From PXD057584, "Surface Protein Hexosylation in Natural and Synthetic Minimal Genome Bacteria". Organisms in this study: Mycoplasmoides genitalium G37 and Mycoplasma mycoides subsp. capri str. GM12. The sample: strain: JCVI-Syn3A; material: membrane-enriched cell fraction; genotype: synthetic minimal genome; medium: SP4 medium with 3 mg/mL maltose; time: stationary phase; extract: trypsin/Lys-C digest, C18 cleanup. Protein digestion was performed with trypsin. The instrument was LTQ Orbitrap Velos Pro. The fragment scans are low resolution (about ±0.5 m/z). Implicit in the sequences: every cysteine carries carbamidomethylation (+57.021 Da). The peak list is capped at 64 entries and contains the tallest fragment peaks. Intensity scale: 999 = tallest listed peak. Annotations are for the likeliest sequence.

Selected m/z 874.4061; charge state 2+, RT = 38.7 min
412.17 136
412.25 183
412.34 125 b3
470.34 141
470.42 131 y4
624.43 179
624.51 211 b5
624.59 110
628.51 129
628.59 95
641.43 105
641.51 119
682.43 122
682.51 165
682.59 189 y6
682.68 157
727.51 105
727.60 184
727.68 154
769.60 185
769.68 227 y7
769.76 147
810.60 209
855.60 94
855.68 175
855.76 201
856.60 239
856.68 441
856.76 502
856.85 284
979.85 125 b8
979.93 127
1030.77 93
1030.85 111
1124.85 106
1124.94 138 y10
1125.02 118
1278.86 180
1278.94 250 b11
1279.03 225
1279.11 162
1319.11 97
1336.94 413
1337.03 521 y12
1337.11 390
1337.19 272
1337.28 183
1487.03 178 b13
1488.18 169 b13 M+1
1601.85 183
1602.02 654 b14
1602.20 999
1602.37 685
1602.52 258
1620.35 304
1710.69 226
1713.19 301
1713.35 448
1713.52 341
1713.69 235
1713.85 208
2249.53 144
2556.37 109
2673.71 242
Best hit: (pyro)-QYHPDLNKSPDAHDK (good, 90%)
Modifications: cyclisation to pyroglutamate on the N-terminus | Chemical formula: C76H110N22O26 | Calculated monoisotopic mass: 1746.7962 Da | Bonds covered: 7 of 14 | Observed mass: 1746.798 Da | Order not shown by the fragments: Q1-H3, P4-D5, L6-K8, P10-D11, A12-H13